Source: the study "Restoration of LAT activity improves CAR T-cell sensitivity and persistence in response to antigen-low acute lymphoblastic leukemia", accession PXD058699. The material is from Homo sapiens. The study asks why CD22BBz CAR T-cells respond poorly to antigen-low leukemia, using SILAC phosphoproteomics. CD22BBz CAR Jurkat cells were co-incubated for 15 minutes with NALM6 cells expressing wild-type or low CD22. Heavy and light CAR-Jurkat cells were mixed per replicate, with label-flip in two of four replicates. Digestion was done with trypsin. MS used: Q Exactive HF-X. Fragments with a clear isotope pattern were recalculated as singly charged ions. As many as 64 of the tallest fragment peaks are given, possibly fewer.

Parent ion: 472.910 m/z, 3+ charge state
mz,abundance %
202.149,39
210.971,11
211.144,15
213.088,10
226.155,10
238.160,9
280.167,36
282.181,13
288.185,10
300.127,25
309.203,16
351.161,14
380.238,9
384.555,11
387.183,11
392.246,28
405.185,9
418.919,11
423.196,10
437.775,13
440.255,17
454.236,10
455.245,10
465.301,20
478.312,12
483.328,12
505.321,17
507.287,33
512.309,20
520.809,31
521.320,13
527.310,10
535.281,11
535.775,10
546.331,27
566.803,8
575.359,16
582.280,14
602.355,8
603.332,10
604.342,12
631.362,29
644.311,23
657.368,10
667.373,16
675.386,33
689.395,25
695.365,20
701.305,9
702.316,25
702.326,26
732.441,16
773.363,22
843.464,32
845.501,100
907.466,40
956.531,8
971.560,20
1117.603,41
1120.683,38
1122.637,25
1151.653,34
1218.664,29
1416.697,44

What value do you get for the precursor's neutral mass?
In daltons, 1415.708, from (m/z − 1.00728) × 3.

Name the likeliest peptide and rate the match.
K(+4.03)S(+79.97)PLAM(+15.99)SHASGVK(+4.03) (0.99)

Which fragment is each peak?
ion	m/z
y5	465.301
y6	602.355
y7	689.395
y9	907.466
y9(2+)	454.236
y11	1117.603
b2	300.127
y9-CH4SO	843.464
b2-H3PO4	202.149
b5-H3PO4	483.328
b11-H3PO4(2+)	535.281
parent-H3PO4(3+)	440.255
b11-H3PO4(2+)+i	535.775